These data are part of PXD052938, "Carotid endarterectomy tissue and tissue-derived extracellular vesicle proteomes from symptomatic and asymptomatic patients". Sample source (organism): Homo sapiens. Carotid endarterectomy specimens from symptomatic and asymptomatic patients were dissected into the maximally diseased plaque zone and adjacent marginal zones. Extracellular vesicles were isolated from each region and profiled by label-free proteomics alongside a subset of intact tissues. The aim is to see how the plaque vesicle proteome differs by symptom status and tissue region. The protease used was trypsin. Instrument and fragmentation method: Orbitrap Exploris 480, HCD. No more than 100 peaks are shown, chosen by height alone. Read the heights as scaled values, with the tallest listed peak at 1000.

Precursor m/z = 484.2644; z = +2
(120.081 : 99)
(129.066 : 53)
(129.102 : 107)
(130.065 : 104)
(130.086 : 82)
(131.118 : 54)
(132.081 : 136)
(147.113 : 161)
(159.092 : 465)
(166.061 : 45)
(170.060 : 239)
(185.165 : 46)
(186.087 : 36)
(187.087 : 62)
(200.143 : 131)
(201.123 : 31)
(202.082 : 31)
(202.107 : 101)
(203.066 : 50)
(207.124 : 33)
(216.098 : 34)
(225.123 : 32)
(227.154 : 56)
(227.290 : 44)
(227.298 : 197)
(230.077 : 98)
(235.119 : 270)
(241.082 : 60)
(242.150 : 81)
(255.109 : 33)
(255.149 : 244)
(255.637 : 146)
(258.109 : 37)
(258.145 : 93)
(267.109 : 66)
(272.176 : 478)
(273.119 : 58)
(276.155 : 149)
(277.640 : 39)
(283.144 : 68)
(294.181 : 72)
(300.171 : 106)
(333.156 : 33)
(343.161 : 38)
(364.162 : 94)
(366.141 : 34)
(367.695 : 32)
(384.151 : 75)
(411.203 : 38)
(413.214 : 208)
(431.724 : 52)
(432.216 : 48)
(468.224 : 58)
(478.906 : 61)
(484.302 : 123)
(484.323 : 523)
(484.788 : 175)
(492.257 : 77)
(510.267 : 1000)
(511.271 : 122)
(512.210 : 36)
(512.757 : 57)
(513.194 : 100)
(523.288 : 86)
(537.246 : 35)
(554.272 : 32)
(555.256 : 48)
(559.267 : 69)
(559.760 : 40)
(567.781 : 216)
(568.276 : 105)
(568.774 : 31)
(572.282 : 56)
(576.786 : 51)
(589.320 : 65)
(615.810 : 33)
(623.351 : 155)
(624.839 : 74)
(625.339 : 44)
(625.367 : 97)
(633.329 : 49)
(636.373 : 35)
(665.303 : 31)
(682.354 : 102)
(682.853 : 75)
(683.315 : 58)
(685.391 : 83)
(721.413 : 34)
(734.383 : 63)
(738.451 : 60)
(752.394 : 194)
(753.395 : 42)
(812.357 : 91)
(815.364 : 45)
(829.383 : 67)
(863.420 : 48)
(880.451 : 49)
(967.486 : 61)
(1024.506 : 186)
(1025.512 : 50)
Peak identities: 147.11: y1 | 625.37: y5 | 738.45: y6 | 230.08: b2 | 343.16: b3 | 129.10: y1-H2O | 130.09: y1-NH3 | 202.08: a2
Candidate peptides:
  NDILEHVK 50%
Precursor neutral mass: 966.514 Da